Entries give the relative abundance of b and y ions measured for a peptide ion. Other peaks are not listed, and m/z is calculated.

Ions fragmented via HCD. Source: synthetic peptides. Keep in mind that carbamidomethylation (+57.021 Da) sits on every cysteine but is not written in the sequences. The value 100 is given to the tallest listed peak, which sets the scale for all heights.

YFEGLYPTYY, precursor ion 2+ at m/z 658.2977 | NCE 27
182.081	100	y1
311.139	16	b2
345.145	59	y2
543.245	56	y4
610.287	25	b5
706.308	42	y5
773.350	27	b6
971.451	12	b8

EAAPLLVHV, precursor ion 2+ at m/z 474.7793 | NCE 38
118.086	2	y1
201.087	27	b2
255.145	100	y2
272.124	1	b3
339.221	22	y6^2+
354.214	20	y3
467.298	20	y4
580.382	20	y5
677.434	10	y6
748.472	1	y7

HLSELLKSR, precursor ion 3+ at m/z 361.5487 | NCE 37
175.119	56	y1
195.627	1	y3^2+
251.150	100	b2
262.151	60	y2
308.711	3	y5^2+
338.182	22	b3
390.246	96	y3
416.748	2	y7^2+
467.225	49	b4
503.330	53	y4
580.309	7	b5
616.414	16	y5
745.457	5	y6
832.489	9	y7

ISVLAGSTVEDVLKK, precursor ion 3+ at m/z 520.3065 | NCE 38
147.113	100	y1
201.123	53	b2
275.208	32	y2
300.192	27	b3
388.292	18	y3
415.753	6	y7^2+
466.277	8	y8^2+
487.360	19	y4
509.793	6	y9^2+
538.303	14	y10^2+
541.334	5	b6
573.822	13	y11^2+
602.387	18	y5
628.366	5	b7
630.364	17	y12^2+
731.430	36	y6
830.498	30	y7
931.546	12	y8
1018.578	10	y9
1075.599	41	y10
1146.636	32	y11
1259.721	5	y12

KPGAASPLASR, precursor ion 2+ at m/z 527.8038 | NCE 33
175.119	8	y1
226.155	21	b2
262.151	1	y2
272.166	1	y5^2+
283.176	2	b3
305.171	1	b7^2+
315.682	1	y6^2+
333.188	2	y3
354.214	5	b4
425.251	5	b5
440.748	1	b10^2+
446.272	1	y4
463.756	100	y10^2+
512.283	4	b6
543.325	24	y5
630.357	20	y6
701.394	19	y7
722.420	2	b8
772.431	12	y8
793.457	3	b9
829.453	54	y9
880.489	2	b10
926.505	80	y10

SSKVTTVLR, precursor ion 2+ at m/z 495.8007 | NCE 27
175.071	5	b2
175.119	11	y1
288.203	3	y2
303.166	16	b3
387.271	4	y3
402.235	32	b4
408.769	46	y7^2+
452.285	14	y8^2+
488.319	16	y4
503.282	4	b5
589.367	100	y5
688.435	84	y6
703.398	3	b7
816.530	9	y7

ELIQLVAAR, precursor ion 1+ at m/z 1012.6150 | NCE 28
175.119	95	y1
246.156	9	y2
317.193	20	y3
356.218	17	b3
416.262	11	y4
484.277	65	b4
529.346	12	y5
597.361	100	b5
696.429	70	b6
767.466	37	b7
838.503	20	b8
883.572	67	y8